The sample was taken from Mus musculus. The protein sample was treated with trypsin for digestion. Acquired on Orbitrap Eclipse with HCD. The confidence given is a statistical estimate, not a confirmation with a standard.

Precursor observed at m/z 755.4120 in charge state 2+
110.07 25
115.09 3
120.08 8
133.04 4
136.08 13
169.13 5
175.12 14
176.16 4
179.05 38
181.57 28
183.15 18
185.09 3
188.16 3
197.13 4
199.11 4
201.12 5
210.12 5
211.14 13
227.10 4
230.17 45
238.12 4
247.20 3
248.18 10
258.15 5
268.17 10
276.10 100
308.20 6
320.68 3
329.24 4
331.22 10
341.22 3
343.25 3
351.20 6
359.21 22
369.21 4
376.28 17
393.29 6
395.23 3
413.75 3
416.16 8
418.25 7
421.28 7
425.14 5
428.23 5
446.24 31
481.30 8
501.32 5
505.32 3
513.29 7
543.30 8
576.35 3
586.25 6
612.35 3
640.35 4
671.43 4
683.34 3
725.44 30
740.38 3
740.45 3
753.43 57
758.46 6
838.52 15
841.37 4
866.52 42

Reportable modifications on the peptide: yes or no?
Yes. The peptide carries the following: a TMT 6/10/11-plex tag on the N-terminus and carbamidomethylation on C12.

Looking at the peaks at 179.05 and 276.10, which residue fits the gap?
The separation is 97.05, consistent with proline (P) at residue mass 97.05.

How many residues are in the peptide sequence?
Length: 12 residues.

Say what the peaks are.
y1: 179.05
y2: 276.10
b1: 359.21
b2: 446.24
b3: 543.30
b4: 640.35
b5: 753.43
b6: 866.52
y4-18: 416.16
b2-18: 428.23
a1: 331.22
a2: 418.25
a4: 612.35
a5: 725.44
a6: 838.52
internal-PL-28: 183.15
internal-SP: 185.09
internal-TP: 199.11
internal-PL: 211.14
internal-PLG: 268.17
internal-PPL: 308.20
internal-PLGT: 369.21
internal-SPPL: 395.23
internal-PPLL: 421.28
immonium C(cam): 133.04
cleaved tag: 230.17

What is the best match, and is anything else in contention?
- (tmt)-ESPPLLPLGTPC(cam) (prob. 0.99)

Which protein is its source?
G-protein coupled receptor 37-like 1 (Gpr37l1, Q99JG2), residues 470 to 481.

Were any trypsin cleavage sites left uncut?
None present.

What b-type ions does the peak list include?
b1, b2, b3, b4, b5 and b6.

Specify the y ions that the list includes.
y1 and y2.